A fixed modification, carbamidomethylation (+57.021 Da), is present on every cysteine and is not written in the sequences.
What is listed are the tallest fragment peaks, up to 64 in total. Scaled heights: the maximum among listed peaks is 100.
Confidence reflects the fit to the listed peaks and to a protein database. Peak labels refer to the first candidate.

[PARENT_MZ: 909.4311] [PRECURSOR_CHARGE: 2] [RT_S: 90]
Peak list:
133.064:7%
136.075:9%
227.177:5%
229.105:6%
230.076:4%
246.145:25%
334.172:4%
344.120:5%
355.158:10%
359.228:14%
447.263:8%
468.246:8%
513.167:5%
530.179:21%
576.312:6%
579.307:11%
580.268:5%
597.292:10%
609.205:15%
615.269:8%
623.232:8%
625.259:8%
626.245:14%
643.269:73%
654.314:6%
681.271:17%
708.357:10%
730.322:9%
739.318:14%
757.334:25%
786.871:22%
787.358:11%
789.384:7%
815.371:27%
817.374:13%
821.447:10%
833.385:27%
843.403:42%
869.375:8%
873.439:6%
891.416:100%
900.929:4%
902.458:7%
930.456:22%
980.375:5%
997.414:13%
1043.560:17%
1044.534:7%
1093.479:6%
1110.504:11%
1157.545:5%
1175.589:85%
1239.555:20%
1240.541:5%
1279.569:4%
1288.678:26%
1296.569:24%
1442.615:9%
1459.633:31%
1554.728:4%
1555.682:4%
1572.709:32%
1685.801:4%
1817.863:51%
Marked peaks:
136.075,imm. Y
227.177,int LI
230.076,int ND
246.145,y2
344.120,b3
359.228,y3
447.263,int GYLI
468.246,int LPEQ
530.179,b5
579.307,y5
597.292,int PEQLE
615.269,a6
625.259,b6-H2O
626.245,b6-NH3
643.269,b6
654.314,int PEQLEG
708.357,y6
821.447,y7
869.375,b8
900.929,p-NH3^2
997.414,b9
1093.479,b10-NH3
1110.504,b10
1175.589,y10
1239.555,b11
1288.678,y11
1296.569,b12
1442.615,b13-NH3
1459.633,b13
1554.728,b14-H2O
1555.682,b14-NH3
1572.709,b14
1685.801,b15
1817.863,p
Plausible peptides:
  NNDGELPEQLEGYLIN - 99%
Mods: none
Formula: C78H120N20O30
Calculated mass: 1816.8479 Da
Precursor error: -0.2 ppm
Backbone bonds with an ion: 11 of 15
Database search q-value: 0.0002
Cleavage: one end was not made by the enzyme

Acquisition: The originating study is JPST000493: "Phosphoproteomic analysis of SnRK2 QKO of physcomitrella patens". Experimental condition: organism: Physcomitrella patens. The digestion used trypsin. The data come from TripleTOF 5600.